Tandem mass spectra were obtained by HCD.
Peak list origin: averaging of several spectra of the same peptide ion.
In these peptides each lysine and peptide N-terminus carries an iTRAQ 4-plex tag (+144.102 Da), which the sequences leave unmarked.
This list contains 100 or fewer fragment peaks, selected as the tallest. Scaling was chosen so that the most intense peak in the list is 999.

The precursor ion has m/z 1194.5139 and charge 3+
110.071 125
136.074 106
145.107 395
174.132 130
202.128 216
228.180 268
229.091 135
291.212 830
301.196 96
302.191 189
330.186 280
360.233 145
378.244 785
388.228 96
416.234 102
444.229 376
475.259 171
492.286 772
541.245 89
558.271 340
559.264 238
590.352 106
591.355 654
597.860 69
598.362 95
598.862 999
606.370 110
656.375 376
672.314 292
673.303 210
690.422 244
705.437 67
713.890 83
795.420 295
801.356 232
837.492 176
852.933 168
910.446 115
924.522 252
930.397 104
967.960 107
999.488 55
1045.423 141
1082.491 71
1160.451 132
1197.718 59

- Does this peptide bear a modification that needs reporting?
  No, none.

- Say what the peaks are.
  136.074 = Y immonium, 145.107 = cleaved tag, 174.132 = a1, 202.128 = b1, 229.091 = internal NN, 291.212 = y1, 302.191 = a2, 330.186 = b2, 360.233 = y2-H2O, 378.244 = y2, 388.228 = internal DK, 416.234 = a3, 444.229 = b3, 475.259 = y3-NH3, 492.286 = y3, 541.245 = b4-NH3, 558.271 = b4, 590.352 = y8-NH3^2, 591.355 = y4, 598.862 = y8^2, 606.370 = internal KSFV, 656.375 = y9^2, 672.314 = b5, 690.422 = y5, 713.890 = y10^2, 795.420 = y11^2, 801.356 = b6, 837.492 = y6, 852.933 = y12^2, 910.446 = y13^2, 924.522 = y7, 930.397 = b7, 967.960 = y14^2, 1045.423 = b8, 1082.491 = y17^2, 1160.451 = b9

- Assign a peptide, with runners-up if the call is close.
  GQNNNEEDDEEGGDDDDYDDKSFVVNSK (0.99)

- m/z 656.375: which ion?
  You are looking at y9^2 at m/z 656.375, which corresponds to the last 9 residues (DKSFVVNSK), charge 2+.

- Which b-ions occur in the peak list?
  b1, b2, b3, b4, b5, b6, b7, b8 and b9.

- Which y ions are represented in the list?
  y1, y2, y3, y4, y5, y6, y7, y8, y9, y10, y11, y12, y13, y14 and y17.